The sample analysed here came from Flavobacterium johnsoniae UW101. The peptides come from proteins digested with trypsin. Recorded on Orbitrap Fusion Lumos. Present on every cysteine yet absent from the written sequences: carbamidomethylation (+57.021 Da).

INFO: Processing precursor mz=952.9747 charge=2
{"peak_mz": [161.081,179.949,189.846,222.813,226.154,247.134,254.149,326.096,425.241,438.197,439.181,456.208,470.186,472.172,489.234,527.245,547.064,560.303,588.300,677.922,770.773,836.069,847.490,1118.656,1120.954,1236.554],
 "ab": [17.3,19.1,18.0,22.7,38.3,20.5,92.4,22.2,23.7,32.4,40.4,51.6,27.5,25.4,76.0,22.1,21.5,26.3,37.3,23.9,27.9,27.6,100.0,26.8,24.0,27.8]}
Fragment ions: {"226.154": "a_2", "254.149": "b_2", "438.197": "b_4-18", "439.181": "b_4-17", "456.208": "b_4", "489.234": "int PIYD", "527.245": "b_5", "588.300": "int PIYDV", "847.490": "y_7"}
ID: [Delta:H(2)C(2)]-INSDASEESVPIYDVLK (prob. 40%)
Measured neutral mass: 1903.935 Da